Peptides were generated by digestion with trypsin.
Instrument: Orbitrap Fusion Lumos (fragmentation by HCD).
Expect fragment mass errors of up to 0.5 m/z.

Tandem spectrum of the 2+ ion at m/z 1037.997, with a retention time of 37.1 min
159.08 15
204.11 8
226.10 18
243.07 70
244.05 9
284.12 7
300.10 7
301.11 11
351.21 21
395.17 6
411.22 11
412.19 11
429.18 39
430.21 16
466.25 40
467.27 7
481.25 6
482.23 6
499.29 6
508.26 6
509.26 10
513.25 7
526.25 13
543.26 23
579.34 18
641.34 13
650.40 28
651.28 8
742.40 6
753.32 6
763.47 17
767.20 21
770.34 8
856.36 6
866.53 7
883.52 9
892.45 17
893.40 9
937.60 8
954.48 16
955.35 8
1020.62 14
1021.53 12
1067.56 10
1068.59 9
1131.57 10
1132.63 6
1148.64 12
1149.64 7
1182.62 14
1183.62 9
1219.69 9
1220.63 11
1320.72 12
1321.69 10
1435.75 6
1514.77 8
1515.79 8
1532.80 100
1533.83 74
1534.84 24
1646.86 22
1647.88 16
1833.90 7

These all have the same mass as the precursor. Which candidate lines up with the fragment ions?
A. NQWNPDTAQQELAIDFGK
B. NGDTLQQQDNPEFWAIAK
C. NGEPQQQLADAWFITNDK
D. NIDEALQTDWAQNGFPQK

The answer is A.

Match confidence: 99%
Labelled peaks:
| m/z | ion |
|---|---|
| 1532.80 | y14 |
| 1533.83 | y14 iso1 |
| 243.07 | b2 |
| 466.25 | y4 |
| 429.18 | b3 |
| 650.40 | y6 |
| 543.26 | b4 |
| 1646.86 | y15 |
| 351.21 | y3 |
| 767.20 | y14++ |
| 226.10 | b2-NH3 |
| 579.34 | y5 |
| 892.45 | y8 |
| 763.47 | y7 |
| 1647.88 | y15 iso1 |
| 159.08 | immonium W |
| 1020.62 | y9 |
| 526.25 | b4-NH3 |
| 1320.72 | y12 |
| 1148.64 | y10 |
| 1021.53 | y9 iso1 |
| 412.19 | b3-NH3 |
| 411.22 | b3-H2O |
| 1321.69 | y12 iso1 |
| 1131.57 | y10-NH3 |
| 893.40 | y8 iso1 |
| 1219.69 | y11 |
| 1514.77 | y14-H2O |
| 204.11 | y2 |
| 651.28 | y6 iso1 |
| 1149.64 | y10 iso1 |
| 467.27 | y4 iso1 |
| 856.36 | b7 |
| 1132.63 | y10-NH3 iso1 |
| 1435.75 | y13 |